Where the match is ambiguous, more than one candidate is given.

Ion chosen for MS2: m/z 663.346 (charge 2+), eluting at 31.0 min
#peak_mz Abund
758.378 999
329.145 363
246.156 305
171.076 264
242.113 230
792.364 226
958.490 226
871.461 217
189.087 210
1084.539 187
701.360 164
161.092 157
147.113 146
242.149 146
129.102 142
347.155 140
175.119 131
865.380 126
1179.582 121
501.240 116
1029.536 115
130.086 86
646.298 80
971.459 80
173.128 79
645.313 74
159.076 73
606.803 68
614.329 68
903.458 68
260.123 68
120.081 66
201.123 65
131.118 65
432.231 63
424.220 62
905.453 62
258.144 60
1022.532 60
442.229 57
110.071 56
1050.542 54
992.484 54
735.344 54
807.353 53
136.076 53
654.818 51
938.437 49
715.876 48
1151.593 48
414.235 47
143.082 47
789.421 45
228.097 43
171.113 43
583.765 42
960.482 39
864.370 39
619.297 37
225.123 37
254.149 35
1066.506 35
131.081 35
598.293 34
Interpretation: LQIYRDNFEK
P(correct): 99%
Modified residues: none
Molecular formula: C60H92N16O18
Explained intensity: 20%
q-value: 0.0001
Order not fixed by the main ion series: Y4-D6
Interpreted peaks:
immonium F	120.081
y1-H2O	129.102
y1-NH3	130.086
immonium Y	136.076
y1	147.113
b2-NH3	225.123
b2	242.149
y2-H2O	258.144
y9-NH3++	598.293
y9++	606.803
b6	789.421
b7	903.458
y7	971.459
b8	1050.542
y8	1084.539
b9	1179.582

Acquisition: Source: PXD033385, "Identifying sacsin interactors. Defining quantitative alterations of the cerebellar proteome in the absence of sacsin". The study's record names Homo sapiens and Mus musculus. Conditions of this sample: strain: C57BL/6; material: cerebellum; genotype: Sacs knockout; extract: whole tissue lysate (8 M urea); method: Orbitrap Exploris 480. Cleavage enzyme: trypsin. Tandem mass spectra were obtained by HCD.